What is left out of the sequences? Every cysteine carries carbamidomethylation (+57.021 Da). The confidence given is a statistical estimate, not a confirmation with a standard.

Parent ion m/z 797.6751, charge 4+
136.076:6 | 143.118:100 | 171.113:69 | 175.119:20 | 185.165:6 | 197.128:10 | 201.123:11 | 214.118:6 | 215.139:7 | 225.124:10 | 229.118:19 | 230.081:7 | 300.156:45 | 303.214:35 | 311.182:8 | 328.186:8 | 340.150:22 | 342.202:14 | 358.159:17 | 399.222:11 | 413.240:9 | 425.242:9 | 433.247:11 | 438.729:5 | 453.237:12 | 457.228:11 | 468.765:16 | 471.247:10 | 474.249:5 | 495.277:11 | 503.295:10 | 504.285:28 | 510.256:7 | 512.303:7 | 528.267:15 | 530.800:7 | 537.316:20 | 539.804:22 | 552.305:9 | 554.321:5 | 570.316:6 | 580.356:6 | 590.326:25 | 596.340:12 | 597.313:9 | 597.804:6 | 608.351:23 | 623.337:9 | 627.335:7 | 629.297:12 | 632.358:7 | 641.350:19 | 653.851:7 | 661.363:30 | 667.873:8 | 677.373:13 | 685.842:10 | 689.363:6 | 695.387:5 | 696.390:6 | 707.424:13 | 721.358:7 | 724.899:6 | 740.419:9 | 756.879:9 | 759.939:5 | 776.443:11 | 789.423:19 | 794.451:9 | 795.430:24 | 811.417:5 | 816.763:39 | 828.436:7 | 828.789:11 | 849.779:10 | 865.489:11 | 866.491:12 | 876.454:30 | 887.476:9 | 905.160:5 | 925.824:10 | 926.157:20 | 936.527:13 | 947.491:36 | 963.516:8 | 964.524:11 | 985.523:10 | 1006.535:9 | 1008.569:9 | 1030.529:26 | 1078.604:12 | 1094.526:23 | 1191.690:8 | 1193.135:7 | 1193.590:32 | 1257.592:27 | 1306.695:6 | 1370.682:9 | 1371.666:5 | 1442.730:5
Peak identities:
Y immonium 136.076
a2 143.118
b2 171.113
y1 175.119
VP internal 197.128
IS internal 201.123
AAA internal 214.118
VE internal 229.118
b3 300.156
y2 303.214
PGR internal 311.182
DLV internal 328.186
ELD-H2O internal 340.150
VEL internal 342.202
ELD internal 358.159
b4 413.240
DLVP internal 425.242
y8²⁺ 438.729
VELD internal 457.228
ELDL internal 471.247
y9²⁺ 474.249
y4 503.295
b5-H2O 510.256
b5 528.267
y5 590.326
PGRSPI internal 608.351
b6-H2O 623.337
y11²⁺ 629.297
b6 641.350
y6 661.363
y12²⁺ 685.842
y13-CH4SO²⁺ 689.363
y13²⁺ 721.358
b7 740.419
y14²⁺ 756.879
y7 789.423
y24³⁺ 816.763
y25³⁺ 849.779
y8 876.454
y26³⁺ 887.476
y27³⁺ 925.824
y27³⁺+i 926.157
y9 947.491
y28³⁺ 963.516
y29³⁺ 1006.535
y10-CH4SO 1030.529
y10 1094.526
y11-CH4SO 1193.590
y11 1257.592
y12 1370.682
Likeliest peptide: AVELDLVPGRSPISVAAAAIYM(+15.99)ASQASAEKR
Certainty: 99%
Calculated mass: 3186.6707 Da | Mass error: +0.2 ppm | Matched intensity: 66% | Backbone bonds with an ion: 19 of 30 | Protein: Transcription initiation factor IIB (GTF2B, Q00403) | Location: 239-269 | Species: Homo sapiens | Stretches of unproven order: A1-V2, P8-A17, A28-E29

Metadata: The sample material stems from Homo sapiens. Protein digestion was performed with trypsin. How were the ions fragmented? By HCD.